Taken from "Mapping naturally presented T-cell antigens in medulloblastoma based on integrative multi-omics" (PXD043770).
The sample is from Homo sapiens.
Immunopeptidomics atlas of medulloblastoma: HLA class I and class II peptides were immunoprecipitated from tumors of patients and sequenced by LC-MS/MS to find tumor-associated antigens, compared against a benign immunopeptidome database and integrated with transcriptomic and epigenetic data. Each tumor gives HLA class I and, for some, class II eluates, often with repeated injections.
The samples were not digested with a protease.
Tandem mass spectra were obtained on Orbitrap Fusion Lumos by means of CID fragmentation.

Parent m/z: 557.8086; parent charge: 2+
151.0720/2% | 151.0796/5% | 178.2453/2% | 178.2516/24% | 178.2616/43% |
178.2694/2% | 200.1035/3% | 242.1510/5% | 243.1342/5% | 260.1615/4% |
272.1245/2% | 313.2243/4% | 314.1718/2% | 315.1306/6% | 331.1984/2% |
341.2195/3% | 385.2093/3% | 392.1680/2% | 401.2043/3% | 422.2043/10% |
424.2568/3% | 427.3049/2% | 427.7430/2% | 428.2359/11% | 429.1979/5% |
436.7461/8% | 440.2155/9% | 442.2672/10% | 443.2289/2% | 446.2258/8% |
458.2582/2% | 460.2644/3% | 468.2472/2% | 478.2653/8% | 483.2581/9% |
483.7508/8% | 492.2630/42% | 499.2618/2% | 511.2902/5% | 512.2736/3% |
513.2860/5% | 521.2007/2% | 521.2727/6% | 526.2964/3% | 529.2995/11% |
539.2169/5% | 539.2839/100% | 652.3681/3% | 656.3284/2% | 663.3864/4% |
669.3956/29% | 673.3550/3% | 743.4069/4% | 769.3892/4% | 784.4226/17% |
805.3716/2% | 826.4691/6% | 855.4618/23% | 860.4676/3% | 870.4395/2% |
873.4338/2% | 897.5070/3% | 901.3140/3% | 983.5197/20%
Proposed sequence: KLAENIDAQL
Confidence: firm, 99%
Other candidates: none
Bonds covered: 7 of 9
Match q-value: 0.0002
Measured neutral mass: 1113.603 Da
Fragment ions:
- y2, 260.1615
- y3, 331.1984
- y4, 446.2258
- y6, 673.3550
- y8, 873.4338
- b3, 313.2243
- b4, 442.2672
- b6, 669.3956
- b7, 784.4226
- b8, 855.4618
- b8++, 428.2359
- b9, 983.5197
- b9++, 492.2630
- y2-H2O, 242.1510
- y2-NH3, 243.1342
- y3-NH3, 314.1718
- y4-NH3, 429.1979
- y6-NH3, 656.3284
- b4-H2O, 424.2568
- b5-NH3, 539.2839
- b6-NH3, 652.3681
- b9-H2O++, 483.2581
- b9-NH3++, 483.7508
- int(AQ), 200.1035
- int(AEN), 315.1306